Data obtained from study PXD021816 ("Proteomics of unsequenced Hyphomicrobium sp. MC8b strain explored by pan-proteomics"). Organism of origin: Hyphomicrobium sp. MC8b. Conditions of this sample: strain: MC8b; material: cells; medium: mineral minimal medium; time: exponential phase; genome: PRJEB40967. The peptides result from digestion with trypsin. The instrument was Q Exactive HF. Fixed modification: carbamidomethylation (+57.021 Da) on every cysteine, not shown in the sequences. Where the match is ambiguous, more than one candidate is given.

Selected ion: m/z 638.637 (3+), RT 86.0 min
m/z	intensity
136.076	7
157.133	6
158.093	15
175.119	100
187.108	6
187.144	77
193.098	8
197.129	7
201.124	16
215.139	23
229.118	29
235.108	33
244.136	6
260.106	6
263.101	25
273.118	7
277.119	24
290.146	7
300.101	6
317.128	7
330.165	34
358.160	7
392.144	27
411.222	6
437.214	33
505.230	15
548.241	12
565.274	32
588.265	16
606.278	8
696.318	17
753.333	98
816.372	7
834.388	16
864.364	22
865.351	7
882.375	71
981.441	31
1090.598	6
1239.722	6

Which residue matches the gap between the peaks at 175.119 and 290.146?
Observed difference: 115.027. Matching residue: aspartate (D). Residue mass: 115.027.

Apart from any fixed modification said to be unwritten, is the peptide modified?
The answer is no.

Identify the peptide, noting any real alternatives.
TLDFELDVVEGMQFDR 99%

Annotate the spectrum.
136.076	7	none
157.133	6	none
158.093	15	y1-NH3
175.119	100	y1
187.108	6	none
187.144	77	a2
193.098	8	none
197.129	7	b2-H2O
201.124	16	internal LD-CO
215.139	23	b2
229.118	29	internal LD
235.108	33	internal DF-CO
244.136	6	none
260.106	6	internal MQ
263.101	25	internal DF
273.118	7	y2-NH3
277.119	24	internal FE
290.146	7	y2
300.101	6	none
317.128	7	internal GMQ
330.165	34	b3
358.160	7	internal ELD
392.144	27	internal DFE
411.222	6	none
437.214	33	y3
505.230	15	internal LDFE
548.241	12	y4-NH3
565.274	32	y4
588.265	16	b5-H2O
606.278	8	b5
696.318	17	y5
753.333	98	y6
816.372	7	b7-H2O
834.388	16	b7
864.364	22	y7-H2O
865.351	7	y7-NH3
882.375	71	y7
981.441	31	y8
1090.598	6	none
1239.722	6	none

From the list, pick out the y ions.
y1, y2, y3, y4, y5, y6, y7 and y8.

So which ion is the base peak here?
m/z 175.119 is labelled y1, which refers to the last residue (R), charge 1+.